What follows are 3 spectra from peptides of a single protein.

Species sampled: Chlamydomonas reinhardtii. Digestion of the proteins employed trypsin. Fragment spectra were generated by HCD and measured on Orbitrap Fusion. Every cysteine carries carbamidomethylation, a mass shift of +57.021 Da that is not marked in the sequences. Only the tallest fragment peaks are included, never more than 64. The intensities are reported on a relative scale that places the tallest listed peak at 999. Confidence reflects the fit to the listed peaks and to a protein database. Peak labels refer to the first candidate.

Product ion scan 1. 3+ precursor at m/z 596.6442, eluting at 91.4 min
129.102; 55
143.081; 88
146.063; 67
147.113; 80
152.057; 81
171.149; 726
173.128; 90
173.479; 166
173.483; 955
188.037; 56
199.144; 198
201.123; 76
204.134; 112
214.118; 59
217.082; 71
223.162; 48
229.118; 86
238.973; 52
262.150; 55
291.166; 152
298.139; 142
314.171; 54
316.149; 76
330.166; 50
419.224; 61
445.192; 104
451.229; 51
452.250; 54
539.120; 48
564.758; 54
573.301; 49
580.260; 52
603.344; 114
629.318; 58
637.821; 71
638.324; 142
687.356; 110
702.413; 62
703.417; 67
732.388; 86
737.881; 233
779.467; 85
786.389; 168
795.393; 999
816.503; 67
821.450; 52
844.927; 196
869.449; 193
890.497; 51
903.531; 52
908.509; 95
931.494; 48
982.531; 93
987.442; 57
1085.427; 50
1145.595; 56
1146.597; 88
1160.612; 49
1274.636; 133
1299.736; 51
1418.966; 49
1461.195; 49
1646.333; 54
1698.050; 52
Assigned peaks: 147.113 is y1; 204.134 is y2; 291.166 is y3; 419.224 is y4; 603.344 is y6; 732.388 is y7; 869.449 is y8; 982.531 is y9; 1145.595 is y10; 573.301 is y10++; 1274.636 is y11; 637.821 is y11++; 687.356 is y12++; 737.881 is y13++; 795.393 is y14++; 844.927 is y15++; 199.144 is b2; 314.171 is b3; 129.102 is y1-H2O; 786.389 is y14-H2O++; 171.149 is a2; 173.128 is internal TV-CO; 201.123 is internal TV; 217.082 is internal DT; 229.118 is internal VE; 298.139 is internal VDT-H2O; 316.149 is internal VDT; 330.166 is internal TVE; 445.192 is internal DTVE; 451.229 is internal LHEA
Assignment: VVDTVEYLHEALQSGK [confident]

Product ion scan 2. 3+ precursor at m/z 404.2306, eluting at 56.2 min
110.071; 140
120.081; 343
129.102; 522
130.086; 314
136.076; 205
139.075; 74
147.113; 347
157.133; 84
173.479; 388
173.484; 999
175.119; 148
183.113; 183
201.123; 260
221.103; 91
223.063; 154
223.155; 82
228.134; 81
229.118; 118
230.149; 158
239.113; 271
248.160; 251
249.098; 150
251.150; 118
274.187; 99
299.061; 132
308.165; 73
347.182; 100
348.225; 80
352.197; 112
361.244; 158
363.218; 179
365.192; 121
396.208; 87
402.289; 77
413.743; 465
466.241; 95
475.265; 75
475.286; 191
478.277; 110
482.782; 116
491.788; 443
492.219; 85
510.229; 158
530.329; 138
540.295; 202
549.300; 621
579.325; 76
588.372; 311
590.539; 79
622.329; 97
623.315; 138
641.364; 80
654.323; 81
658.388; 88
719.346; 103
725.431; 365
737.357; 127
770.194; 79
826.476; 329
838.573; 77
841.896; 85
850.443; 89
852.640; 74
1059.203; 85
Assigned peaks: 147.113 is y1; 248.160 is y2; 361.244 is y3; 475.286 is y4; 588.372 is y5; 725.431 is y6; 363.218 is y6++; 826.476 is y7; 413.743 is y7++; 491.788 is y9++; 549.300 is y10++; 229.118 is b2; 623.315 is b6; 850.443 is b8; 129.102 is y1-H2O; 130.086 is y1-NH3; 230.149 is y2-H2O; 482.782 is y9-H2O++; 540.295 is y10-H2O++; 201.123 is a2; 221.103 is internal TH-H2O; 223.155 is internal HI-CO; 228.134 is internal IN; 239.113 is internal TH; 251.150 is internal HI; 352.197 is internal THI; 365.192 is internal HIN; 466.241 is internal THIN; 478.277 is internal HINL; 110.071 is imm(H)
Assignment: IN(+0.98)GVTHINLTK [confident]

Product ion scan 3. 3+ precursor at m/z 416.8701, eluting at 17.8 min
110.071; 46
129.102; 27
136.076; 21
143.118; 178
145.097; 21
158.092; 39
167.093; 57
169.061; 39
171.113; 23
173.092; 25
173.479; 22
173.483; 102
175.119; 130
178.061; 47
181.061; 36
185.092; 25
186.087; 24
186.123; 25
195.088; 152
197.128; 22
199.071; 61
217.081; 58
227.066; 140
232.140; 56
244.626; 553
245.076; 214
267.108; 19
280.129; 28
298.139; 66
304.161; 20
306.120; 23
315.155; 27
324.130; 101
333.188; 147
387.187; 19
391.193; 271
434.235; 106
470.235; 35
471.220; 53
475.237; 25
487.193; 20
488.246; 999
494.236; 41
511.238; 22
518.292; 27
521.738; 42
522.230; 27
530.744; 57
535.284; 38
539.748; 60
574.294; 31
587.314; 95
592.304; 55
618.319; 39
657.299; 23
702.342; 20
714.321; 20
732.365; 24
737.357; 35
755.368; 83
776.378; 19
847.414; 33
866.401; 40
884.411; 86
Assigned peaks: 175.119 is y1; 232.140 is y2; 333.188 is y3; 434.235 is y4; 535.284 is y5; 592.304 is y6; 755.368 is y7; 884.411 is y8; 511.238 is y9++; 539.748 is y10++; 171.113 is b2; 494.236 is b5; 657.299 is b6; 714.321 is b7; 158.092 is y1-NH3; 574.294 is y6-H2O; 737.357 is y7-H2O; 866.401 is y8-H2O; 530.744 is y10-H2O++; 143.118 is a2; 306.120 is internal GHE-H2O; 324.130 is internal GHE; 487.193 is internal GHEY; 110.071 is imm(H); 136.076 is imm(Y)
Assignment: AVGHEYGTTTGR [confident]

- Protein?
  Adenylosuccinate synthetase, chloroplastic (PURA, A8IW34).

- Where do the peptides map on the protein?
  VVDTVEYLHEALQSGK (233-248), AVGHEYGTTTGR (324-335), INGVTHINLTK (353-363).

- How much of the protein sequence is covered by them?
  Residues covered: 39; residues in the protein: 463; coverage: 8%.